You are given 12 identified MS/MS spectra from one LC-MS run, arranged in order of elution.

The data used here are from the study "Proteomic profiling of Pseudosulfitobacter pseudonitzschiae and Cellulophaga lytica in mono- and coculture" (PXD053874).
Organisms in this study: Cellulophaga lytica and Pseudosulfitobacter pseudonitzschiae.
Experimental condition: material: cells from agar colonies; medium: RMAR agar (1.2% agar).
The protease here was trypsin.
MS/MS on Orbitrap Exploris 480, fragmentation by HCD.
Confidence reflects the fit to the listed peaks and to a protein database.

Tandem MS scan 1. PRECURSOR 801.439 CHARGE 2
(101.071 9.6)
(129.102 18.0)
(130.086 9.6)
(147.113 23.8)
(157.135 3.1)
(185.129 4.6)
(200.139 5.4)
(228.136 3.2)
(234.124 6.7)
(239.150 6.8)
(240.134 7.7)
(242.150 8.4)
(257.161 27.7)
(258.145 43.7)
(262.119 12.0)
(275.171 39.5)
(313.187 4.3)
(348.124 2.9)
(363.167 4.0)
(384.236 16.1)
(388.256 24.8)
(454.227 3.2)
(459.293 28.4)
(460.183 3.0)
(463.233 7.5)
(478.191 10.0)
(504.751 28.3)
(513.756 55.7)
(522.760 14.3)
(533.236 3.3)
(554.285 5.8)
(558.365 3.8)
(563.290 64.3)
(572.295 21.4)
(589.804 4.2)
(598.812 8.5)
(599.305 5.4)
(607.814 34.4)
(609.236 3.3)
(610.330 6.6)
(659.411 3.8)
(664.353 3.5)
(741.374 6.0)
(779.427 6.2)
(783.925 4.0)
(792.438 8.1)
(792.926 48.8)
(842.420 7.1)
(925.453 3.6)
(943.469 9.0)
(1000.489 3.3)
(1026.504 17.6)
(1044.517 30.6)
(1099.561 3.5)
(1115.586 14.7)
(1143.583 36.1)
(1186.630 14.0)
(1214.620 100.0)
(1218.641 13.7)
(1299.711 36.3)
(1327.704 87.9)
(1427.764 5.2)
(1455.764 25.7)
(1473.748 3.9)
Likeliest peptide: NIRPEMTTTVAIQK, very strong, 99%
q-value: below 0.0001 | From protein: Two component regulator three Y domain-containing protein (Celly_0238, F0RH35) | Protein positions: 937-950
Fragment assignments: y_1 147.11 | y_2 275.17 | y_3 388.26 | y_4 459.29 | y_5 558.37 | y_6 659.41 | y_11 1218.64 | b_2 228.14 | b_3 384.24 | b_5 610.33 | b_6 741.37 | b_7 842.42 | b_8 943.47 | b_9 1044.52 | b_9 2+ 522.76 | b_10 1143.58 | b_10 2+ 572.30 | b_11 1214.62 | b_11 2+ 607.81 | b_12 1327.70 | b_12 2+ 664.35 | b_13 1455.76 | y_1-H2O 129.10 | y_1-NH3 130.09 | y_2-H2O 257.16 | y_2-NH3 258.15 | b_8-H2O 925.45 | b_8-H2O 2+ 463.23 | b_9-H2O 1026.50 | b_9-H2O 2+ 513.76 | b_10-H2O 2+ 563.29 | b_11-H2O 2+ 598.81 | b_11-NH3 2+ 599.31 | a_2 200.14 | a_10 1115.59 | a_11 1186.63 | a_12 1299.71 | a_13 1427.76 | prec-H2O 2+ 792.44 | prec-NH3 2+ 792.93 | int AI-CO 157.14 | int AI 185.13 | int IQ 242.15 | int AIQ 313.19 | imm. Q 101.07

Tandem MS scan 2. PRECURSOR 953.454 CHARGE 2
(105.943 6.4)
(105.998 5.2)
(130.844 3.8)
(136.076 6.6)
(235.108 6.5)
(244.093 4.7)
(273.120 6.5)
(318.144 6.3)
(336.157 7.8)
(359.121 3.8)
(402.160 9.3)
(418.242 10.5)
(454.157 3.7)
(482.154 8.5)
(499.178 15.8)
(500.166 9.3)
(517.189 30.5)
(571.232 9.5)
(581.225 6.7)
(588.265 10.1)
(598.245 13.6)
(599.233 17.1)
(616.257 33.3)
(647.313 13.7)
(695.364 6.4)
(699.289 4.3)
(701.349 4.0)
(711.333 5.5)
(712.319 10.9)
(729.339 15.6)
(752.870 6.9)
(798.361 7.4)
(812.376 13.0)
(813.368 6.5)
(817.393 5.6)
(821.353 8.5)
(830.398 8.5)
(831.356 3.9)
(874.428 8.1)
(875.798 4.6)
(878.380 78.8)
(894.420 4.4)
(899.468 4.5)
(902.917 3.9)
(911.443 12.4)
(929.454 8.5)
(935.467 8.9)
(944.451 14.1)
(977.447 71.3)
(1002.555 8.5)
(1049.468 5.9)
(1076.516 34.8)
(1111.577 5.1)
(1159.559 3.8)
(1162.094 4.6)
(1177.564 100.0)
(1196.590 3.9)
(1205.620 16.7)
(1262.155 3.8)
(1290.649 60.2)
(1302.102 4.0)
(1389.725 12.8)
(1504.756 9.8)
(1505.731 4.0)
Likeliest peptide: TGNEDVITVVGC[+71.0371]GGDRDK, strong, 90%
From protein: UDP-N-acetylmuramoyl-L-alanyl-D-glutamate--2,6-diaminopimelate ligase (murE, F0RDS9) | Protein positions: 364-381
Fragment assignments: y_3 418.24 | y_6 647.31 | y_7 821.35 | y_8 878.38 | y_9 977.45 | y_10 1076.52 | y_11 1177.56 | y_12 1290.65 | y_13 1389.73 | y_13 2+ 695.36 | y_14 1504.76 | y_14 2+ 752.87 | y_15 2+ 817.39 | y_16 2+ 874.43 | y_17 2+ 902.92 | b_3 273.12 | b_4 402.16 | b_5 517.19 | b_6 616.26 | b_7 729.34 | b_8 830.40 | b_9 929.45 | y_11-H2O 1159.56 | y_17-NH3 2+ 894.42 | b_5-H2O 499.18 | b_5-NH3 500.17 | b_6-H2O 598.25 | b_6-NH3 599.23 | b_7-H2O 711.33 | b_7-NH3 712.32 | b_8-H2O 812.38 | b_8-NH3 813.37 | b_9-H2O 911.44 | a_6 588.27 | a_7 701.35 | prec-H2O 2+ 944.45 | int NE 244.09 | int NED 359.12

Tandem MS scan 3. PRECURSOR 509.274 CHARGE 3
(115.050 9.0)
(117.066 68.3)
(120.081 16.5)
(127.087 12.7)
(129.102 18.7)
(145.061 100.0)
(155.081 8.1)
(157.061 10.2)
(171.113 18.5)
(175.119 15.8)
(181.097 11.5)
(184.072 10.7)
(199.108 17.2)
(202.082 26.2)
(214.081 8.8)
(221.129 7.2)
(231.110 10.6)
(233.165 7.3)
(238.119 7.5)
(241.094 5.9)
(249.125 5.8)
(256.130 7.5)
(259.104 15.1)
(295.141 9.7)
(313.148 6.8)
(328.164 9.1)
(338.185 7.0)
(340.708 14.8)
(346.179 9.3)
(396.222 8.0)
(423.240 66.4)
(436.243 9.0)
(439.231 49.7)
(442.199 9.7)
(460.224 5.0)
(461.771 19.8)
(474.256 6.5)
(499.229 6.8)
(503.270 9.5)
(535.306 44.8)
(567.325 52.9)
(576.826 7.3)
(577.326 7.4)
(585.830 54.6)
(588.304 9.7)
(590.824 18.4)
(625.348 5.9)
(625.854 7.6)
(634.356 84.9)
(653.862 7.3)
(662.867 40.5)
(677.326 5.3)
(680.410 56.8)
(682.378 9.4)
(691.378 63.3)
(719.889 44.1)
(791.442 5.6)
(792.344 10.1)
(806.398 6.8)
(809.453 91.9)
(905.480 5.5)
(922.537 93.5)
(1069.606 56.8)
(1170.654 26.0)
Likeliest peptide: SGGGPTFLEIKTYR, very strong, 99%
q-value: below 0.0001 | From protein: Pyruvate dehydrogenase E1 component subunit alpha (pdhA, F0REB7) | Protein positions: 228-241
Fragment assignments: y_1 175.12 | y_2 338.19 | y_3 439.23 | y_4 567.33 | y_5 680.41 | y_5 2+ 340.71 | y_6 809.45 | y_7 922.54 | y_7 2+ 461.77 | y_8 1069.61 | y_8 2+ 535.31 | y_9 1170.65 | y_9 2+ 585.83 | y_10 2+ 634.36 | y_11 2+ 662.87 | y_12 2+ 691.38 | y_13 2+ 719.89 | b_2 145.06 | b_3 202.08 | b_4 259.10 | y_6-H2O 791.44 | y_6-H2O 2+ 396.22 | y_9-H2O 2+ 576.83 | y_10-H2O 2+ 625.35 | y_11-H2O 2+ 653.86 | y_12-H2O 2+ 682.38 | b_3-H2O 184.07 | b_4-H2O 241.09 | a_2 117.07 | a_4 231.11 | prec-H2O 3+ 503.27 | int GG 115.05 | int GP-CO 127.09 | int GP 155.08 | int PT-CO 171.11 | int PT-H2O 181.10 | int PT 199.11 | int TF-CO 221.13 | int GPT-H2O 238.12 | int TF 249.13 | int GPT 256.13 | int PTF-H2O 328.16 | int PTF 346.18 | int PTFLE 588.30 | imm. F 120.08 | y_9-H2O 2+ isotope 577.33 | y_10-H2O 2+ isotope 625.85

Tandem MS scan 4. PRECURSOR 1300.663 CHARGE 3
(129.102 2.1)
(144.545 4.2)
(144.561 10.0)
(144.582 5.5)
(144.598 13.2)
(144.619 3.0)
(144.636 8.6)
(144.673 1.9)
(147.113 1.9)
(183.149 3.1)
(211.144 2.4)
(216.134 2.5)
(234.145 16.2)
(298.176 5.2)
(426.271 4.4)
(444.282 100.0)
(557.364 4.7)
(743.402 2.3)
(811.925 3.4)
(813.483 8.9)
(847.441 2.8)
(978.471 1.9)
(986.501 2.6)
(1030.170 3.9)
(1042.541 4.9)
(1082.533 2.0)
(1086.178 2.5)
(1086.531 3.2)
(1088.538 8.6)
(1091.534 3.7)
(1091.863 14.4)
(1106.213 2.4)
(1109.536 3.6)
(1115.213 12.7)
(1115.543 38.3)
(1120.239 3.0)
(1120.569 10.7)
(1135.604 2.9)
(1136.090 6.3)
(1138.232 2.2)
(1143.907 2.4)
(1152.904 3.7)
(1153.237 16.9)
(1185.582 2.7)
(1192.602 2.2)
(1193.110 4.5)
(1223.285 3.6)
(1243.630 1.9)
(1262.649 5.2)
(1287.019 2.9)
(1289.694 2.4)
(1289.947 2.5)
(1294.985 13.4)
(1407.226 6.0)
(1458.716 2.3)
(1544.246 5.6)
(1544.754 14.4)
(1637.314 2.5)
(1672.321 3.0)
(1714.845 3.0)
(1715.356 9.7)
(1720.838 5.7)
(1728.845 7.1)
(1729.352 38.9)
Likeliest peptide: DLVVDRGAFDRIQHAGGYISVNTSGNTQDANAIPISK, strong, 90%
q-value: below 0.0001 | From protein: Ferredoxin (Celly_1408, F0RHX1) | Protein positions: 112-148
Fragment assignments: y_1 147.11 | y_2 234.15 | y_4 444.28 | y_5 557.36 | y_8 813.48 | b_10 1088.54 | b_13 2+ 743.40 | b_14 2+ 811.93 | b_15 2+ 847.44 | b_19 2+ 1042.54 | b_22 2+ 1192.60 | b_29 2+ 1544.25 | b_32 2+ 1672.32 | b_33 2+ 1728.85 | y_1-H2O 129.10 | y_2-H2O 216.13 | y_4-H2O 426.27 | prec-NH3 3+ 1294.99 | int PIS 298.18 | b_22 2+ isotope 1193.11 | b_29 2+ isotope 1544.75

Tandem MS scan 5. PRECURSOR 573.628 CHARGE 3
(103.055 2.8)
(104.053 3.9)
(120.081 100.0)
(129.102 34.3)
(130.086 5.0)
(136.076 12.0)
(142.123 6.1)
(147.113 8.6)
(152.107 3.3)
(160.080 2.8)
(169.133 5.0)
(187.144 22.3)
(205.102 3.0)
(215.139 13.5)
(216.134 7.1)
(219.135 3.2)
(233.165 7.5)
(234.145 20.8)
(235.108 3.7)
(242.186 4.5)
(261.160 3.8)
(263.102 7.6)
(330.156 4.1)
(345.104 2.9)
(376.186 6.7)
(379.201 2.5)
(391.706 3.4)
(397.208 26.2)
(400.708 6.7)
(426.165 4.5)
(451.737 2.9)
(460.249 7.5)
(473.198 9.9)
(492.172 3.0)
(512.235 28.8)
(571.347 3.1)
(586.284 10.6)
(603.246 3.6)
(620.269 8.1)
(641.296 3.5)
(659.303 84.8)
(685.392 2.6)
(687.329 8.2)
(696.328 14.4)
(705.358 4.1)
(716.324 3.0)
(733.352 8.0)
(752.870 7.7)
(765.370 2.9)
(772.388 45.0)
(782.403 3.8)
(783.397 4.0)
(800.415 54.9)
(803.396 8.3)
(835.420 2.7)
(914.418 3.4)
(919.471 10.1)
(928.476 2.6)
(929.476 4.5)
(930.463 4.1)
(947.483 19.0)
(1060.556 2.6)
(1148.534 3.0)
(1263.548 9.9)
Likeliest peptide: LTIKDNDFLFDYSK, very strong, 99%
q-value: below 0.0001 | From protein: Glucose-6-phosphate isomerase (pgi, F0REV5) | Protein positions: 43-56
Fragment assignments: y_1 147.11 | y_2 234.15 | y_3 397.21 | y_4 512.24 | y_5 659.30 | y_5 2+ 330.16 | y_6 772.39 | y_9 1148.53 | y_10 1263.55 | y_11 2+ 696.33 | y_12 2+ 752.87 | y_13 2+ 803.40 | b_2 215.14 | b_5 571.35 | b_6 685.39 | b_7 800.42 | b_7 2+ 400.71 | b_8 947.48 | y_1-H2O 129.10 | y_1-NH3 130.09 | y_2-H2O 216.13 | y_3-H2O 379.20 | y_5-H2O 641.30 | y_11-H2O 2+ 687.33 | b_7-H2O 782.40 | b_7-H2O 2+ 391.71 | b_8-H2O 929.48 | b_8-NH3 930.46 | a_2 187.14 | int FL-CO 233.17 | int DF-CO 235.11 | int IK 242.19 | int FL 261.16 | int DF 263.10 | int DND 345.10 | int DFL 376.19 | int FDY 426.17 | int KDND 473.20 | int DNDF 492.17 | imm. F 120.08 | imm. Y 136.08

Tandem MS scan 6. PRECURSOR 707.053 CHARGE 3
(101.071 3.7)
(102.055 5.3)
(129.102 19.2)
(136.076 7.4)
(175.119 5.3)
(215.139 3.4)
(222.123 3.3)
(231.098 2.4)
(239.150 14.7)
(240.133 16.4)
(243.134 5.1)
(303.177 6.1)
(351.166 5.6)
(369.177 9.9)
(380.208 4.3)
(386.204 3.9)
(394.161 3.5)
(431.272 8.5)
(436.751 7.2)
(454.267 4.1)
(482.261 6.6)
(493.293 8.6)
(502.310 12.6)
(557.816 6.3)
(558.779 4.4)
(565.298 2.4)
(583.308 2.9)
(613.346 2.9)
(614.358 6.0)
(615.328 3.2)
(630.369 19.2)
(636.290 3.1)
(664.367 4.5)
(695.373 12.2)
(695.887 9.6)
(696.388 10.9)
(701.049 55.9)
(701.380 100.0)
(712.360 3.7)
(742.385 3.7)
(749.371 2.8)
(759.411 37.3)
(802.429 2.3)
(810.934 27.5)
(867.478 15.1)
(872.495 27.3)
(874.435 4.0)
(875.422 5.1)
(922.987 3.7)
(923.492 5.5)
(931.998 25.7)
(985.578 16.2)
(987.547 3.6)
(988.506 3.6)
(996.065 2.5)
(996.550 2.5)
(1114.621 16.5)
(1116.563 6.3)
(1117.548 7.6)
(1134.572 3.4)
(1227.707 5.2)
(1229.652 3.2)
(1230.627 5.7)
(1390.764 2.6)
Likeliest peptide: QKELTEYLELLEQAKQR, very strong, 99%
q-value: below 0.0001 | From protein: Threonine--tRNA ligase (thrS, F0RHF8) | Protein positions: 226-242
Fragment assignments: y_1 175.12 | y_2 303.18 | y_3 431.27 | y_4 502.31 | y_5 630.37 | y_6 759.41 | y_6 2+ 380.21 | y_7 872.50 | y_7 2+ 436.75 | y_8 985.58 | y_8 2+ 493.29 | y_9 1114.62 | y_9 2+ 557.82 | y_10 1227.71 | y_10 2+ 614.36 | y_11 1390.76 | y_11 2+ 695.89 | y_13 2+ 810.93 | y_14 2+ 867.48 | y_15 2+ 932.00 | y_16 3+ 664.37 | b_3 386.20 | b_9 1134.57 | y_5-NH3 613.35 | y_6-NH3 742.39 | y_15-H2O 2+ 922.99 | y_15-NH3 2+ 923.49 | b_2-H2O 239.15 | b_2-NH3 240.13 | b_3-NH3 369.18 | b_4-NH3 482.26 | b_5-NH3 583.31 | b_7-H2O 874.44 | b_7-NH3 875.42 | b_8-NH3 988.51 | b_9-H2O 1116.56 | b_9-NH3 1117.55 | b_9-H2O 2+ 558.78 | b_10-H2O 1229.65 | b_10-NH3 1230.63 | b_10-H2O 2+ 615.33 | a_1 101.07 | prec-H2O 3+ 701.05 | prec-NH3 3+ 701.38 | int LT 215.14 | int TE 231.10 | int EL 243.13 | int TEY 394.16 | imm. E 102.06 | imm. Y 136.08 | y_11 2+ isotope 696.39

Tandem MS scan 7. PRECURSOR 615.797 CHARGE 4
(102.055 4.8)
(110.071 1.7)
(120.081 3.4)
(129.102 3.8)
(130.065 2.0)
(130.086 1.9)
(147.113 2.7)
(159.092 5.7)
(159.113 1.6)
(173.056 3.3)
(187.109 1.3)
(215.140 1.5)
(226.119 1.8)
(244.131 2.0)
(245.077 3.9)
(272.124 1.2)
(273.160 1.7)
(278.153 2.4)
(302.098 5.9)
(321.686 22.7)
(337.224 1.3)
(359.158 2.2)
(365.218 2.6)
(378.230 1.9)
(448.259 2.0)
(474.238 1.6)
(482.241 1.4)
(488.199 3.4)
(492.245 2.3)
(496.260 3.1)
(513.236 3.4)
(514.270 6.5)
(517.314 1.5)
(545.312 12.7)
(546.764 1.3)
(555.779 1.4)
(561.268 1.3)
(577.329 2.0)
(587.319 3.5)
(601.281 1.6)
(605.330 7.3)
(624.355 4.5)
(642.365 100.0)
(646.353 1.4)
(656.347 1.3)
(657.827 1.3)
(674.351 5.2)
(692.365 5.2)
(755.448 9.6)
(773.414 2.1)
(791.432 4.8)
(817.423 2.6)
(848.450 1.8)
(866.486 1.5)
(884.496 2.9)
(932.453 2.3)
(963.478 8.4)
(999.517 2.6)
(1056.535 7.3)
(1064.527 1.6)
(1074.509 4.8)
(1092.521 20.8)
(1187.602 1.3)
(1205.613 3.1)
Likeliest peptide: HNSITDKNDIFGWDGNEAWIK, strong, 90%
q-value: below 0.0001 | From protein: Lipoprotein (Celly_2271, F0RGA0) | Protein positions: 116-136
Fragment assignments: y_1 147.11 | y_4 517.31 | y_5 646.35 | y_7 817.42 | y_8 932.45 | b_9 2+ 513.24 | y_1-H2O 129.10 | y_1-NH3 130.09 | b_10-NH3 2+ 561.27 | imm. E 102.06 | imm. H 110.07 | imm. F 120.08 | imm. W 159.09
Likely interfering peptide: DKFTISVGDELPPGIMK, 3+, precursor 616.33. Ions: b_2 244.13 | y_2 278.15 | y_4 448.26 | b_4 492.25 | y_5 545.31 | b_5 605.33 | y_6 642.37 | b_6 692.37 | y_7 755.45 | b_7 791.43 | b_8 848.45 | y_8 884.50 | b_9 963.48 | y_9 999.52 | y_10 1056.54 | b_10 1092.52 | b_11 1205.61

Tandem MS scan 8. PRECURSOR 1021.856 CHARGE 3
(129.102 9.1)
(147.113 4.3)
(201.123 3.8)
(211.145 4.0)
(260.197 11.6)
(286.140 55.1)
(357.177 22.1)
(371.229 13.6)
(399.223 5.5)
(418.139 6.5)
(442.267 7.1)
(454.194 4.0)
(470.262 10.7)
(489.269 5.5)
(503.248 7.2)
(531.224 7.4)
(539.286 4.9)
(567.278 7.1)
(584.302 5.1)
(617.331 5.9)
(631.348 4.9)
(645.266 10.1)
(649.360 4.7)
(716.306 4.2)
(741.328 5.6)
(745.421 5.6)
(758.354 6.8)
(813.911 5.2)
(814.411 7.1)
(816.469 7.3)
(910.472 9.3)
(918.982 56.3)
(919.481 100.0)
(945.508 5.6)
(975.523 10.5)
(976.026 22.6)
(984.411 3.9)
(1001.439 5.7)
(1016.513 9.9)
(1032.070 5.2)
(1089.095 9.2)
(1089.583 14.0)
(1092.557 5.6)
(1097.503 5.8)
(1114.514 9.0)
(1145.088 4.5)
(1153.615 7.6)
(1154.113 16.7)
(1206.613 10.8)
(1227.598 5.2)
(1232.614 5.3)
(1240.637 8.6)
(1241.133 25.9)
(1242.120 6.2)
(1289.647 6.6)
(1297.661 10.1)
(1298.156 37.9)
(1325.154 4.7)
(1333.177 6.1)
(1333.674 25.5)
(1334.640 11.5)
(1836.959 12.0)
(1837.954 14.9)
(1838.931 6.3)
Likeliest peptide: LGDLANC[+71.0371]ENLIPLYEKNFEAKQNDLK, strong, 90%
From protein: TPR domain protein (Celly_0800, F0RCF5) | Protein positions: 242-267
Fragment assignments: y_1 147.11 | y_2 260.20 | y_4 489.27 | y_5 617.33 | y_6 745.42 | y_7 816.47 | y_8 945.51 | y_9 1092.56 | y_10 1206.61 | y_13 2+ 813.91 | y_15 1836.96 | y_15 2+ 918.98 | y_16 2+ 975.52 | y_17 2+ 1032.07 | y_18 2+ 1089.10 | y_19 2+ 1153.62 | y_20 2+ 1240.64 | y_21 2+ 1297.66 | y_22 2+ 1333.18 | b_3 286.14 | b_4 399.22 | b_5 470.26 | b_6 584.30 | b_7 758.35 | b_9 1001.44 | b_10 1114.51 | b_11 1227.60 | y_1-H2O 129.10 | y_15-NH3 2+ 910.47 | y_19-NH3 2+ 1145.09 | b_6-NH3 567.28 | b_7-NH3 741.33 | b_9-NH3 984.41 | b_10-NH3 1097.50 | a_4 371.23 | a_5 442.27 | int IP 211.15 | int ENL 357.18 | int NC[+71.0371]E 418.14 | int C[+71.0371]ENL 531.22 | int PLYEK 631.35 | y_13 2+ isotope 814.41 | y_15 2+ isotope 919.48 | y_16 2+ isotope 976.03 | y_19 2+ isotope 1154.11 | y_15 isotope 1837.95

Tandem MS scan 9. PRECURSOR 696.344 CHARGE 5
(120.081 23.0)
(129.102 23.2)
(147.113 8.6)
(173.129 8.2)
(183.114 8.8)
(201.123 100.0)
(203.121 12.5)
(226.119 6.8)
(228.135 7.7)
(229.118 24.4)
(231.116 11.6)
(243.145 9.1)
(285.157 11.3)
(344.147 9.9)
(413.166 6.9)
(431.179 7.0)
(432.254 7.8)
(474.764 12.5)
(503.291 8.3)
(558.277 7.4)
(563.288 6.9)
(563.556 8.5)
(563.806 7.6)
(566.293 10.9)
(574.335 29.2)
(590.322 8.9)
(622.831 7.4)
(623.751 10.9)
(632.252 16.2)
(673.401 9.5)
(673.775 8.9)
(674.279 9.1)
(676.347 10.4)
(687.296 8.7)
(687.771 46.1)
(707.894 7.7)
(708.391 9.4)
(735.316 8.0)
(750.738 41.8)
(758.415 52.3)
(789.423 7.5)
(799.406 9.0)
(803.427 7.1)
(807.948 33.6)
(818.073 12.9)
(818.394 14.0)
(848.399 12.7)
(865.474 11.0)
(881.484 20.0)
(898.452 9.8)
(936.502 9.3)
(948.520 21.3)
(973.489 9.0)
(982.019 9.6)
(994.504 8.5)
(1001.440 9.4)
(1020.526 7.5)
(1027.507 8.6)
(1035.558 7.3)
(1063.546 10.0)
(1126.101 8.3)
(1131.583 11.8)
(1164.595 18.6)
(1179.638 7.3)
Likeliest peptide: DLDSINKPGSPEDM(ox)SNFVTAVIHEGSFDKLAK, strong, 90%
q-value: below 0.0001 | From protein: L-glutamate gamma-semialdehyde dehydrogenase (Celly_0635, F0RB68) | Protein positions: 350-381
Fragment assignments: y_1 147.11 | y_8 865.47 | y_10 1131.58 | y_10 2+ 566.29 | y_11 2+ 622.83 | y_13 2+ 707.89 | y_14 2+ 758.42 | y_15 2+ 807.95 | y_16 2+ 881.48 | y_18 2+ 982.02 | b_2 229.12 | b_3 344.15 | b_4 431.18 | b_10 1027.51 | y_1-H2O 129.10 | b_4-H2O 413.17 | a_2 201.12 | int IN 228.14 | int NK 243.15 | imm. F 120.08 | y_13 2+ isotope 708.39

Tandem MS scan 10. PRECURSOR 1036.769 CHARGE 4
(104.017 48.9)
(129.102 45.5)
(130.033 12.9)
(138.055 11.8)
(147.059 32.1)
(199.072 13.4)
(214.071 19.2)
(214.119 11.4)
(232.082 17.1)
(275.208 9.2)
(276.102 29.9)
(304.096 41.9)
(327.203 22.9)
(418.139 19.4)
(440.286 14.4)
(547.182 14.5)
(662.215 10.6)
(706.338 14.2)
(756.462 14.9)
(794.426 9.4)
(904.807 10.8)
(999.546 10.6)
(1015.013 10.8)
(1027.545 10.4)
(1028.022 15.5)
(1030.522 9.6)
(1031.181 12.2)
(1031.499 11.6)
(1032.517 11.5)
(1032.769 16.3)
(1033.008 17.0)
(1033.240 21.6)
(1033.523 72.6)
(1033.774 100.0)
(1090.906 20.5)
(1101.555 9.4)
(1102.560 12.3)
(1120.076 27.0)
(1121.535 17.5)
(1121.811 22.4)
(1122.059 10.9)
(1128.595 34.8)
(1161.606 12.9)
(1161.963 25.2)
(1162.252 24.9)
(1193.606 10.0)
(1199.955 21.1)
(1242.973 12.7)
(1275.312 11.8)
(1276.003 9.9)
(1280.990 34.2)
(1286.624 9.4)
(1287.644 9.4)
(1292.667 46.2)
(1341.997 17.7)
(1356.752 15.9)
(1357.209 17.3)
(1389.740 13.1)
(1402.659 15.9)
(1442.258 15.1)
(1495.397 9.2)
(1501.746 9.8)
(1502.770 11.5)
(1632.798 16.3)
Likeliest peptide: C[+71.0371]ENEDVLC[+71.0371]TLGIKPTFPNTGFGYIEFDKNPAAEIKK, strong, 90%
From protein: mannose-1-phosphate guanylyltransferase (Celly_2076, F0REC2) | Protein positions: 136-171
Fragment assignments: y_2 275.21 | y_7 756.46 | y_12 1389.74 | y_20 2+ 1120.08 | y_21 2+ 1193.61 | y_23 2+ 1292.67 | y_24 3+ 904.81 | y_29 3+ 1090.91 | y_30 3+ 1128.60 | y_31 3+ 1161.61 | y_32 3+ 1199.96 | y_33 3+ 1242.97 | y_34 3+ 1280.99 | b_2 304.10 | b_3 418.14 | b_4 547.18 | b_5 662.22 | y_1-H2O 129.10 | a_1 147.06 | a_2 276.10 | prec-NH3 4+ 1032.52 | int KPT 327.20 | int IKPT 440.29 | prec-NH3 4+ isotope 1032.77

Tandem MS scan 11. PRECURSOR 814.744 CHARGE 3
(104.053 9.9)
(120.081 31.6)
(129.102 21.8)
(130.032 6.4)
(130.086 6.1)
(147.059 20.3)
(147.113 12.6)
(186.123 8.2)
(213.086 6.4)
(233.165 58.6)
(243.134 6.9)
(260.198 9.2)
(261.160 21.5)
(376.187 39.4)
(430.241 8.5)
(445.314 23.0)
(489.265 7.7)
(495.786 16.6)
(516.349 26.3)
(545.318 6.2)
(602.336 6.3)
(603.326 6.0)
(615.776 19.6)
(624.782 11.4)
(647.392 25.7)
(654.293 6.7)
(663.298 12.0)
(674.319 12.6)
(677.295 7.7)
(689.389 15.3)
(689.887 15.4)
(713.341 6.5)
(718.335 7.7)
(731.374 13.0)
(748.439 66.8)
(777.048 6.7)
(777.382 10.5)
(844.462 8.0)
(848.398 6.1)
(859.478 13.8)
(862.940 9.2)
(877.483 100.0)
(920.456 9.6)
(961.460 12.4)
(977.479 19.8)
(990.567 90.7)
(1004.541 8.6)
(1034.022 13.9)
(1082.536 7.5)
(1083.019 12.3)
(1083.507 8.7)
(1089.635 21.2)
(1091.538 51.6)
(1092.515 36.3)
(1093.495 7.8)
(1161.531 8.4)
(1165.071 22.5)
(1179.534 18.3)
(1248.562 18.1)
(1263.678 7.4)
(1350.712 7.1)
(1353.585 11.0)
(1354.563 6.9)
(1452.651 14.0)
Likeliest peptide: IFDLNDKDMSC[+71.0371]VIETMAGKIK, strong, 90%
From protein: Sec translocon accessory complex subunit YajC (Celly_0127, F0RG02) | Protein positions: 58-78
Fragment assignments: y_1 147.11 | y_2 260.20 | y_4 445.31 | y_5 516.35 | y_6 647.39 | y_7 748.44 | y_8 877.48 | y_9 990.57 | y_9 2+ 495.79 | y_10 1089.64 | y_10 2+ 545.32 | y_11 1263.68 | y_12 1350.71 | y_15 2+ 862.94 | y_16 2+ 920.46 | y_17 2+ 977.48 | y_18 2+ 1034.02 | y_19 2+ 1091.54 | y_20 2+ 1165.07 | y_20 3+ 777.05 | b_2 261.16 | b_3 376.19 | b_4 489.27 | b_6 718.34 | b_8 961.46 | b_9 1092.52 | b_10 1179.53 | b_11 1353.59 | b_11 2+ 677.30 | b_12 1452.65 | y_1-H2O 129.10 | y_1-NH3 130.09 | y_8-H2O 859.48 | y_8-H2O 2+ 430.24 | y_19-H2O 2+ 1082.54 | b_10-H2O 1161.53 | b_19-H2O 2+ 1083.02 | b_19-NH3 2+ 1083.51 | a_2 233.17 | int GK 186.12 | int IE 243.13 | imm. M 104.05 | imm. F 120.08 | y_20 3+ isotope 777.38

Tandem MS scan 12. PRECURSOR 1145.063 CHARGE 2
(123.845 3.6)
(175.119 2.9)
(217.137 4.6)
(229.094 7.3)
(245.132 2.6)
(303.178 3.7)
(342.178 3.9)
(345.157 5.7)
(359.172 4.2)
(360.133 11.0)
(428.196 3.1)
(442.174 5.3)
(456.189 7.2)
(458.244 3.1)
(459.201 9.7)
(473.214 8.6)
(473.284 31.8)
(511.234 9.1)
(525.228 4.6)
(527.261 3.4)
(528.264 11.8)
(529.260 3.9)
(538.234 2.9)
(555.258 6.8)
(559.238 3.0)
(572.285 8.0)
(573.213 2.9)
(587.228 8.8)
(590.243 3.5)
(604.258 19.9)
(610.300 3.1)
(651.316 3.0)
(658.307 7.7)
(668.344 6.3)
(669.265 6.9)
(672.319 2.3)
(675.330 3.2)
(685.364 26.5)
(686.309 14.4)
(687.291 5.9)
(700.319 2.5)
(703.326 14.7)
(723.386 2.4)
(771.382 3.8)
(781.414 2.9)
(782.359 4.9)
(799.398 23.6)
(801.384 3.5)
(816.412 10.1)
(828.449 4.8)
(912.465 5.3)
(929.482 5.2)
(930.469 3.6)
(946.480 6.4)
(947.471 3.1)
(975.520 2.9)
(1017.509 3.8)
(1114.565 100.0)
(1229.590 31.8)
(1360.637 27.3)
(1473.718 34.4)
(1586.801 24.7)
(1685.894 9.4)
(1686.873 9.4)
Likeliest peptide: MLNNMVILMDPAFNPDGIQR, very strong, 99%
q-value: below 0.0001 | From protein: Peptidase M14 carboxypeptidase A (Celly_0132, F0RG07) | Protein positions: 160-179
Fragment assignments: y_1 175.12 | y_2 303.18 | y_4 473.28 | y_6 685.36 | y_8 946.48 | y_9 1017.51 | y_10 1114.57 | y_11 1229.59 | y_12 1360.64 | y_13 1473.72 | y_14 1586.80 | b_2 245.13 | b_3 359.17 | b_4 473.21 | b_5 604.26 | b_6 703.33 | b_7 816.41 | y_6-NH3 668.34 | b_4-NH3 456.19 | b_5-NH3 587.23 | b_8-NH3 912.47 | a_2 217.14 | a_6 675.33 | int NN 229.09 | int LNN 342.18 | int NMV 345.16 | int NNM 360.13 | int NMVI 458.24 | int NNMV 459.20 | int PAFNP 527.26